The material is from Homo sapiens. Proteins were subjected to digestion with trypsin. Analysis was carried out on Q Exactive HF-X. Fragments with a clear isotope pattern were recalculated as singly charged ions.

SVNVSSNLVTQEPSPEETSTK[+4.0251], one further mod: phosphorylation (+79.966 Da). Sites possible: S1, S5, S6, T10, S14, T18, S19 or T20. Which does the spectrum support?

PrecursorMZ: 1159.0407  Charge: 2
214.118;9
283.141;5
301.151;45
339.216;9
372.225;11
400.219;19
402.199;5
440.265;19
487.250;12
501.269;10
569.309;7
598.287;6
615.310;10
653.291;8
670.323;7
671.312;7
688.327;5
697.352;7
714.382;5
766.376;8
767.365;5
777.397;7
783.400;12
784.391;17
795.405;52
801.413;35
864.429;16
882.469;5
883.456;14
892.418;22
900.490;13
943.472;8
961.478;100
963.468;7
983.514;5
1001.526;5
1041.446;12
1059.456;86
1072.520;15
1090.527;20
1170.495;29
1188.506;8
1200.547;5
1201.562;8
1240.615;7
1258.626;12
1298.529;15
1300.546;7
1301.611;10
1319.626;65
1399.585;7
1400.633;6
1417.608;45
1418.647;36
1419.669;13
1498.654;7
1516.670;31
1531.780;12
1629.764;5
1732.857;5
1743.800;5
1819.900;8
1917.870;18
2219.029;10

With the modification at S14, the peptide reads SVNVSSNLVTQEPS[+79.9663]PEETSTK[+4.0251]. The modification must be on S14, not on T10, to fit y9 at 1059.456, y10 at 1188.506 and b12 at 1258.626. Checked against y4 at 440.265, y5 at 569.309 and y7 at 795.405: S14 fits, no fit for T18. S14, not S19, is consistent with y3 at 339.216, y4 at 440.265 and y7 at 795.405.

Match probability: 99%
Peak labels:
  214.12 VN internal
  283.14 b3-H2O
  301.15 b3
  339.22 y3
  372.23 a4
  400.22 b4
  402.20 SSNL internal
  440.27 y4
  487.25 b5
  569.31 y5
  670.32 b7-H2O
  688.33 b7
  777.40 y7-H2O
  783.40 b8-H2O
  784.39 b8-NH3
  795.41 y7
  801.41 b8
  864.43 y8-H3PO4
  882.47 b9-H2O
  883.46 b9-NH3
  900.49 b9
  961.48 y9-H3PO4
  983.51 b10-H2O
  1001.53 b10
  1041.45 y9-H2O
  1059.46 y9
  1090.53 y10-H3PO4
  1170.50 y10-H2O
  1188.51 y10
  1240.62 b12-H2O
  1258.63 b12
  1319.63 y12-H3PO4
  1399.59 y12-H2O
  1417.61 y12
  1498.65 y13-H2O
  1516.67 y13
  1531.78 y14-H3PO4
  1629.76 y14
  1732.86 y16-H3PO4
  1743.80 y15
  1819.90 y17-H3PO4
  1917.87 y17